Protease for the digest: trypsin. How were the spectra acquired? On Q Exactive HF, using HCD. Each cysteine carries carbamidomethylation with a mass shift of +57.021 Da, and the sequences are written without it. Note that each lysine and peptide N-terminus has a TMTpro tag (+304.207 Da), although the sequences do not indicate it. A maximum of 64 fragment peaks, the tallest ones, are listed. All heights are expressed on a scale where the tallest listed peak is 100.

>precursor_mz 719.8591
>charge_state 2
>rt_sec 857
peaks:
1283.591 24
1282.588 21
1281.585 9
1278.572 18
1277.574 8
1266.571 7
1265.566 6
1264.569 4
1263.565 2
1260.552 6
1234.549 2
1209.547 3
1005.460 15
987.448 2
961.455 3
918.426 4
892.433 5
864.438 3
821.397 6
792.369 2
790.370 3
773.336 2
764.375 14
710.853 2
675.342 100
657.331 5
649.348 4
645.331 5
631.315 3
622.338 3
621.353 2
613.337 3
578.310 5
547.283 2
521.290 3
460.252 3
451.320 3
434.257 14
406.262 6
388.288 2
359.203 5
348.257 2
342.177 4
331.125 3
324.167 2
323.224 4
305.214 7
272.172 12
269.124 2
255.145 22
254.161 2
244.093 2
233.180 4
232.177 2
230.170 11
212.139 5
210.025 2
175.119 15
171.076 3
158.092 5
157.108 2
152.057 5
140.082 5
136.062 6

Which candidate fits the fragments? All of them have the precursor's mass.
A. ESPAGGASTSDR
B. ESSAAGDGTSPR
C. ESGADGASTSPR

The answer is ESGADGASTSPR, option C.

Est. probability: 0.99
Peaks accounted for: y7 675.342, y2-17 255.145, y1 175.119, y11 1005.460, b1 434.257, b5 764.375, y2 272.172, intact tag 305.214, a1 406.262, b6 821.397, y3 359.203, y1-17 158.092, b7 892.433, b3 578.310, y7-18 657.331, b4 649.348, y3-17 342.177, y10 918.426, b2 521.290, y4 460.252, a7 864.438, y8 790.370, b8-18 961.455, internal SGAD 331.125, y2-18 254.161, a4 621.353, precursor-18^2 710.853, y8-17 773.336, y5 547.283, y1-18 157.108, internal GAD 244.093, y11-18 987.448